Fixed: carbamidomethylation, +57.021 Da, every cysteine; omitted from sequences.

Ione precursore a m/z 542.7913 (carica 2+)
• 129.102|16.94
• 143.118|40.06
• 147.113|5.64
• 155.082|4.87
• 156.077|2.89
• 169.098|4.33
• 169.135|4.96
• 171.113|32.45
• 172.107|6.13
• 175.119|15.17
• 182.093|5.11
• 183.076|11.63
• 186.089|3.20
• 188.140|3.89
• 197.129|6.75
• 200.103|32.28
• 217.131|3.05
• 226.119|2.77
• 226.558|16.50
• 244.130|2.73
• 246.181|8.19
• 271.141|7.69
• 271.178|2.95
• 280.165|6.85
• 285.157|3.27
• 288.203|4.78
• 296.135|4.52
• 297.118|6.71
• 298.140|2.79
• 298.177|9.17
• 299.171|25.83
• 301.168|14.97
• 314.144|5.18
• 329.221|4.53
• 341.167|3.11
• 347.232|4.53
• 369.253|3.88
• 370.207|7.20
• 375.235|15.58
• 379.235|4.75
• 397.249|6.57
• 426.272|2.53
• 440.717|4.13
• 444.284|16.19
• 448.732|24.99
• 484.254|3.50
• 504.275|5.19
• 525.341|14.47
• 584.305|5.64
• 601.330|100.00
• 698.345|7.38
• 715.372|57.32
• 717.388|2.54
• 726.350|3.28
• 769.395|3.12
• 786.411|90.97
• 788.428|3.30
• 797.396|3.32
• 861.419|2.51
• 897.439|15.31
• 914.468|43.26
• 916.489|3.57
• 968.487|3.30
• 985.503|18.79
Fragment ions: 175.119 y1+ +R, 288.203 y2+ +I, 375.235 y3+ +S, 504.275 y4+ +E, 601.330 y5+ +P, 301.168 y5++, 715.372 y6+ +N, 786.411 y7+ +A, 914.468 y8+ +Q, 985.503 y9+ +A, 171.113 b2+ +VA, 299.171 b3+ +Q, 370.207 b4+ +A, 484.254 b5+ +N, 584.305 y5-NH3+, 698.345 y6-NH3+, 897.439 y8-NH3+, 448.732 y8-H2O++, 968.487 y9-NH3+, 143.118 a2+, 271.178 a3+, 172.107 int(AQ-CO), 186.089 int(AN), 200.103 int(AQ), 271.141 int(AQA), 314.144 int(QAN)
Likeliest peptide: VAQANPESIR, high
Modifications: none
Calculated mass: 1083.5673 Da
Precursor mass error: +0.7 ppm
Explained intensity: 73%
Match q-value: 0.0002
Organism: Fervidobacterium pennivorans
Measured neutral mass: 1083.568 Da

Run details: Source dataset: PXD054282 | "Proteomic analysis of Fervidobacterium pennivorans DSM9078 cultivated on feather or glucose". The sample analysed here came from Fervidobacterium pennivorans DSM 9078. Sample conditions: strain: DSM 9078; genome: CP003260. The digest was prepared with trypsin. These spectra were measured on Orbitrap Exploris 480.